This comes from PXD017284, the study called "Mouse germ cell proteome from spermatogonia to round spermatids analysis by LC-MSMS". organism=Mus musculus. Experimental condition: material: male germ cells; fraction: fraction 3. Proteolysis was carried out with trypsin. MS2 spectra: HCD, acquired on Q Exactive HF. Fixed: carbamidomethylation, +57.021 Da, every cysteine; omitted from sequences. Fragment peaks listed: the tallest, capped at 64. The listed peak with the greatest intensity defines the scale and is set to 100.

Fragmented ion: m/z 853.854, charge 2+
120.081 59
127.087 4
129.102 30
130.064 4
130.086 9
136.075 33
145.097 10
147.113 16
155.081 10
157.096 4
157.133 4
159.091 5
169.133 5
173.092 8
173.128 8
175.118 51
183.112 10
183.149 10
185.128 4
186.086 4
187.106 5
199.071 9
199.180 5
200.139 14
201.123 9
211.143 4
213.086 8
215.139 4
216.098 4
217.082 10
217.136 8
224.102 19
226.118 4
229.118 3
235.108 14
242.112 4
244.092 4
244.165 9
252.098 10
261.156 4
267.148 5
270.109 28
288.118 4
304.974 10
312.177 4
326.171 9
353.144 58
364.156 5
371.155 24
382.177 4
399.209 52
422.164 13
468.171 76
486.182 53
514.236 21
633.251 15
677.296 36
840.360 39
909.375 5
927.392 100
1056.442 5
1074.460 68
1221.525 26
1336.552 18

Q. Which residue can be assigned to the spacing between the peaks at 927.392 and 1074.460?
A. The peaks are 147.068 apart, matching phenylalanine (F) with residue mass 147.068.

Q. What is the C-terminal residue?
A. Arginine, written R.

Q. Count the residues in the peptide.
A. Peptide length = 14 residues.

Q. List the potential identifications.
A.
1. [Gln->pyro-Glu]-QSATDFFSYYDSHR [99%]

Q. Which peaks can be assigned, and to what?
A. 120.081 (immonium F) | 136.075 (immonium Y) | 145.097 (internal AT-CO) | 155.081 (internal AT-H2O) | 173.092 (internal AT) | 175.118 (y1) | 199.071 (b2) | 217.082 (internal TD) | 235.108 (internal FS) | 242.112 (a3) | 252.098 (b3-H2O) | 270.109 (b3) | 288.118 (internal ATD) | 312.177 (y2) | 353.144 (b4-H2O) | 371.155 (b4) | 382.177 (internal FFS) | 399.209 (y3) | 468.171 (b5-H2O) | 486.182 (b5) | 514.236 (y4) | 633.251 (b6) | 677.296 (y5) | 840.360 (y6) | 909.375 (y7-H2O) | 927.392 (y7) | 1056.442 (y8-H2O) | 1074.460 (y8) | 1221.525 (y9) | 1336.552 (y10)